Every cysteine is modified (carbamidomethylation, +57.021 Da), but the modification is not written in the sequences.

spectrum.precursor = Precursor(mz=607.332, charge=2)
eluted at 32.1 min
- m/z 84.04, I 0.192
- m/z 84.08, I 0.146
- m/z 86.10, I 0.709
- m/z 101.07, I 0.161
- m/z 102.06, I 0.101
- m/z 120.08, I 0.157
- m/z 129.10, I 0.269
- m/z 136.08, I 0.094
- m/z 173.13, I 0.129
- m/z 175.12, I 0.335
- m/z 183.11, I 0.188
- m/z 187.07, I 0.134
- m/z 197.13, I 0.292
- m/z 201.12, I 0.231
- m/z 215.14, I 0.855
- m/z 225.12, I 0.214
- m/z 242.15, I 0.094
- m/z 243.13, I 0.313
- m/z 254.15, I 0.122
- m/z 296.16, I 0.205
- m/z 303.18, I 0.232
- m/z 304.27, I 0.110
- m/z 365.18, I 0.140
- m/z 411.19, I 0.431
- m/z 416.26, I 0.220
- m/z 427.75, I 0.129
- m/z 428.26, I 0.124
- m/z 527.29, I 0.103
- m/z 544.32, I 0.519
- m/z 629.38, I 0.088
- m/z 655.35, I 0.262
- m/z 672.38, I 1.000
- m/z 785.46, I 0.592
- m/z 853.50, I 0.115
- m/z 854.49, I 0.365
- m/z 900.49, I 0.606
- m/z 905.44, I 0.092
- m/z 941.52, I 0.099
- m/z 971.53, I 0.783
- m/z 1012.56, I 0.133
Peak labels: {"175.12": "y(1) +R", "303.18": "y(2) +Q", "416.26": "y(3) +L", "544.32": "y(4) +Q", "672.38": "y(5) +Q", "785.46": "y(6) +I", "900.49": "y(7) +D", "971.53": "y(8) +A", "243.13": "b(2) +EL", "527.29": "y(4)-NH3", "655.35": "y(5)-NH3", "225.12": "b(2)-H2O", "296.16": "b(3)-H2O", "411.19": "b(4)-H2O", "102.06": "a(1)", "215.14": "a(2)", "187.07": "AD internal", "242.15": "IQ internal", "84.04": "imm. E-H2O", "86.10": "imm. L/I", "101.07": "imm. Q"}
Putative IDs:
1) ELADIQQLQR (confidence 0.99)
PTMs: none; Calculated monoisotopic mass: 1212.6463 Da; Explained intensity: 73%; Cleavages seen: 8 of 9; Protein: Ubiquitin-conjugating enzyme subfamily protein (TGGT1_235450, S7UQT5); Neutral mass: 1212.649 Da; Residues the ladder does not order: E1-L2

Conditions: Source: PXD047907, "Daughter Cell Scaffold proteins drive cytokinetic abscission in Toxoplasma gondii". Sampled organism(s): Toxoplasma gondii GT1. The study characterises Daughter Cell Scaffold proteins (DCS1, DCS2, PP2A-B2/DCS3) needed for cytokinetic abscission in Toxoplasma gondii tachyzoites. HA-tagged auxin-degradable strains and the parental Tir1 strain were used in anti-HA co-immunoprecipitations, with input and bound fractions analysed by mass spectrometry to find interacting partners. The sample: material: tachyzoites. Proteins were cut into peptides with trypsin. The instrument used was Q Exactive.